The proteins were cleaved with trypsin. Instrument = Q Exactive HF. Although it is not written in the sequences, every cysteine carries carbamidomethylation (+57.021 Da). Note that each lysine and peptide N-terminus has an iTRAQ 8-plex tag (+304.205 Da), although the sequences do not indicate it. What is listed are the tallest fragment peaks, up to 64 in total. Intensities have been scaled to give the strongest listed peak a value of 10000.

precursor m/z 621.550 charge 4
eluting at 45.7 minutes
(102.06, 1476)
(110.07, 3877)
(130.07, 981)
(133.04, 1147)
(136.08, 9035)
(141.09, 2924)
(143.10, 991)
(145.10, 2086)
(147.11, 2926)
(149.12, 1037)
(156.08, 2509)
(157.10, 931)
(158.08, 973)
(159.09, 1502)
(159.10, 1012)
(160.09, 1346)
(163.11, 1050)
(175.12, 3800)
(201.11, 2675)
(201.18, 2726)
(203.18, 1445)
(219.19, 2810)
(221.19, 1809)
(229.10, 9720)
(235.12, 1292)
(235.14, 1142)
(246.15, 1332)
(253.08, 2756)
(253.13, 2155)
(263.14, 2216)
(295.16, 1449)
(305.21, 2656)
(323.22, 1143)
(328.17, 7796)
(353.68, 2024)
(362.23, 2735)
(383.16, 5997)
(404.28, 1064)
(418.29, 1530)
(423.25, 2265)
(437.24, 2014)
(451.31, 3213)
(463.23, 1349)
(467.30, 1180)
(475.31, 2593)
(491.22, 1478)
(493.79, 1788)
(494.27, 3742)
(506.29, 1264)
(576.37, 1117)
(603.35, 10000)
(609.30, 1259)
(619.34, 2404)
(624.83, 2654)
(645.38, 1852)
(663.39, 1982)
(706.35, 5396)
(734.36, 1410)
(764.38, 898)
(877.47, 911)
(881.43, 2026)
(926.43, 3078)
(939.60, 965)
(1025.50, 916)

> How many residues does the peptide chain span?
Length: 21 residues.

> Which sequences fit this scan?
GITSFGSSAGCEVGYPDAFTR, very high

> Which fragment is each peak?
175.12 is y1; 494.27 is y4; 609.30 is y5; 706.35 is y6; 353.68 is y6^2+; 926.43 is y8; 1025.50 is y9; 475.31 is b2; 576.37 is b3; 663.39 is b4; 645.38 is b4-18; 102.06 is E immonium; 133.04 is C(cam) immonium; 136.08 is Y immonium

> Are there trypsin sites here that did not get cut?
Missed sites: 0.

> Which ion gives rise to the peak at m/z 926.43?
The ion observed at m/z 926.43 is y8. It represents the last 8 residues (GYPDAFTR), charge 1+.

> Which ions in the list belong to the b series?
b2, b3 and b4.